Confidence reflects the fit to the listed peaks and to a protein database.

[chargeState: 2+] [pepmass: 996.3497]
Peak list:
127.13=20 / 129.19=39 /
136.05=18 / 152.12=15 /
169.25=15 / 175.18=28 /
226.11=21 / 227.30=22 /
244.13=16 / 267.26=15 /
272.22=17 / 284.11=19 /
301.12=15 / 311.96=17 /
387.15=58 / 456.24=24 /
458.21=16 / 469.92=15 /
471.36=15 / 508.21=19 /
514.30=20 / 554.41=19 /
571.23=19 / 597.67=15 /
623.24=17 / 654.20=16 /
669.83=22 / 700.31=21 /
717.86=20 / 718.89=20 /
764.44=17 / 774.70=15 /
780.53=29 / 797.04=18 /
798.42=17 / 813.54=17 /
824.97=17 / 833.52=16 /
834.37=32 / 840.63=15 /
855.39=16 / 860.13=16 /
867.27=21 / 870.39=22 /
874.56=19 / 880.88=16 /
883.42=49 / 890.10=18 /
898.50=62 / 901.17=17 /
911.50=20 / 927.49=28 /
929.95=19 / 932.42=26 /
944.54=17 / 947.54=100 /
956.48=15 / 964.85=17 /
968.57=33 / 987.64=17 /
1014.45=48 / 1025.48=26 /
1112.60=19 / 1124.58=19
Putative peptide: GAPS[+79.9663]QDDESGGIEDS[+79.9663]PDR (prob. 95%)
Modified residues: phosphorylation on S4 and phosphorylation on S15
Formula: C71H112N22O41P2
Explained intensity: 46%
From protein: Band 4.1-like protein 1 (EPB41L1, Q9H4G0)
Position in protein: 664-681
Taxon: Homo sapiens
Measured neutral mass: 1990.685 Da
Ion assignments:
y1 +R 175.18
y3 +PD 387.15
y4 +S[+79.9663] 554.41
y6 +ED 798.42
y7 +I 911.50
y8 +G 968.57
y9 +G 1025.48
y10 +S 1112.60
y16^2+ 932.42
b2 +GA 129.19
b3 +P 226.11
y2-H2O 272.22
y4-H3PO4 456.24
y5-H3PO4 571.23
y6-H3PO4 700.31
y7-H3PO4 813.54
y8-H3PO4 870.39
y9-H3PO4 927.49
y10-H3PO4 1014.45
y16-H3PO4^2+ 883.42
p-H3PO4^2+ 947.54
p-H2O^2+ 987.64

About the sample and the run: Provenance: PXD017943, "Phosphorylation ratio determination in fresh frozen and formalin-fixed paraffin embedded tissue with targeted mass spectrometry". The sample under study is from Homo sapiens. Conditions of this sample: material: fresh frozen brain tissue; clinical group: glioblastoma multiforme. Spectra from Orbitrap Fusion Lumos. MS2 resolution: low (0.5 m/z tolerance).